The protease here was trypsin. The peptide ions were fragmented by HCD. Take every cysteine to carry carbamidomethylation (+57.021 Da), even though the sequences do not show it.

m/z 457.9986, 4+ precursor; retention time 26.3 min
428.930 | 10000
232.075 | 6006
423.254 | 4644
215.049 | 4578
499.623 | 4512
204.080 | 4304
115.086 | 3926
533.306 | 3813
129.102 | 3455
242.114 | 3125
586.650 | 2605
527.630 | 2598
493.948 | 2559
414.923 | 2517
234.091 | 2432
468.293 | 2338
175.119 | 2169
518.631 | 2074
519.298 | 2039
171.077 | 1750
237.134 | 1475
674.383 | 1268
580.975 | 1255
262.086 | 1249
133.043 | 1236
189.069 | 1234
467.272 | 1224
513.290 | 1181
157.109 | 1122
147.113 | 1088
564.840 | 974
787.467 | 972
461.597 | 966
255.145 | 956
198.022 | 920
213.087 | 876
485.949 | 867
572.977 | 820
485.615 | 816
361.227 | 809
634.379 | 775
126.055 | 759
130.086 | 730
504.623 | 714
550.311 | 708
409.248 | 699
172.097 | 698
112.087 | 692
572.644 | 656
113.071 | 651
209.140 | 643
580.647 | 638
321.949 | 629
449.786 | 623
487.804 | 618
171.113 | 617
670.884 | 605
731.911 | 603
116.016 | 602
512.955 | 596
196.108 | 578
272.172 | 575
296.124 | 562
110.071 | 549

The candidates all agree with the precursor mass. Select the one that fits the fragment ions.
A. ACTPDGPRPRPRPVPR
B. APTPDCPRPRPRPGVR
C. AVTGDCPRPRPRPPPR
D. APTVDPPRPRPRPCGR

Selected: A, ACTPDGPRPRPRPVPR. Series b and y, matched ions: 11 for A, 3 for B, 6 for C and 3 for D.

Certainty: confident, 99%
Peak identities:
  175.119 y1+
  272.172 y2+
  468.293 y4+
  361.227 y6++
  487.804 y8++
  428.930 y11+++
  467.272 y12+++
  499.623 y13+++
  533.306 y14+++
  586.650 y15+++
  232.075 b2+
  157.109 y1-H2O+
  255.145 y2-NH3+
  634.379 y11-NH3++
  204.080 a2+
  112.087 imm R-NH3
  133.043 imm C(cam)